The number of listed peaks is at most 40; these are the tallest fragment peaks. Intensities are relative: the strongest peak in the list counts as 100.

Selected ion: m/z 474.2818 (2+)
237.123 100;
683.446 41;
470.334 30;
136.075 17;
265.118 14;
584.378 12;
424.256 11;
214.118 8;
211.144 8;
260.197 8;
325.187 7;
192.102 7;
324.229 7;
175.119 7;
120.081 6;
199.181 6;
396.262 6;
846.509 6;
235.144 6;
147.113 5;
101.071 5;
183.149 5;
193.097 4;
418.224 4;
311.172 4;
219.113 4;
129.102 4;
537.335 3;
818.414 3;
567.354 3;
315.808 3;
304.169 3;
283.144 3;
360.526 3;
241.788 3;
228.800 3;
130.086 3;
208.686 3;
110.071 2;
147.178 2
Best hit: TYVNPLIK (very high)
Formula: C45H74N10O12; Error: +0.3 ppm; Explained intensity: 77%; Backbone bonds with an ion: 6 of 7; Protein: PKD domain containing protein (Fjoh_0604, A5FMD4); Protein positions: 1145-1152; Taxon: Flavobacterium johnsoniae; Observed mass: 946.549 Da
Peak labels:
y1 +K	147.113
y2 +I	260.197
y4 +PL	470.334
y5 +N	584.378
y6 +V	683.446
y7 +Y	846.509
b2 +TY	265.118
y1-H2O	129.102
y1-NH3	130.086
y5-NH3	567.354
a2	237.123
int(PL-CO)	183.149
int(PL)	211.144
int(VN)	214.118
int(VNP)	311.172
int(PLI)	324.229
int(NPL)	325.187
int(VNPL)	424.256
Y immonium	136.075

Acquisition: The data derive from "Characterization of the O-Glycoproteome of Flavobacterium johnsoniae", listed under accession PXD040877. Origin (species): Flavobacterium johnsoniae UW101. Proteolytic enzyme: trypsin. Instrument used: Orbitrap Fusion Lumos.